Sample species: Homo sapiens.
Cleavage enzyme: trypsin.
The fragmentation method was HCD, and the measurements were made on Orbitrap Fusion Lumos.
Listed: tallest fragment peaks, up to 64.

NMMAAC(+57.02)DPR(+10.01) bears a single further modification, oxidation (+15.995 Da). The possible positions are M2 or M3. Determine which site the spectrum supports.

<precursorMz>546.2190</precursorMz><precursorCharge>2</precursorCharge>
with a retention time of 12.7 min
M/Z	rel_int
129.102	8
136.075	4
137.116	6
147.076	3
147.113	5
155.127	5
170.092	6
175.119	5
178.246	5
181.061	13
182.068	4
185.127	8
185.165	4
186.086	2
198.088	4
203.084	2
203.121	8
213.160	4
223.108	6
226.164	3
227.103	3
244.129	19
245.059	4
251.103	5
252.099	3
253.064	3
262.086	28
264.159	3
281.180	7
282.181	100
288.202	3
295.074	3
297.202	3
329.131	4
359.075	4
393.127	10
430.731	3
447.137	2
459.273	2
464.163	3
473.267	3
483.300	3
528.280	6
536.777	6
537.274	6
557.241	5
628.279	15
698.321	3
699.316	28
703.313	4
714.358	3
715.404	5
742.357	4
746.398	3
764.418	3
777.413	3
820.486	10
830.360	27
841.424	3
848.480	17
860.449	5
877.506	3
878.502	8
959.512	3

Putting the modification on M2 matches b2 at 262.086 and y7 at 830.360; putting it on M3 does not. M2 is the site: NM(+15.99)MAAC(+57.02)DPR(+10.01).

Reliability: 0.99
Peak identities: y2 = 282.18, y6 = 699.32, b2 = 262.09, y7 = 830.36, y5 = 628.28, b3 = 393.13, y1 = 185.13, y4 = 557.24, b2-NH3 = 245.06, b3-CH4SO = 329.13, b2-CH4SO = 198.09, b4 = 464.16, int MA = 203.08, b4-NH3 = 447.14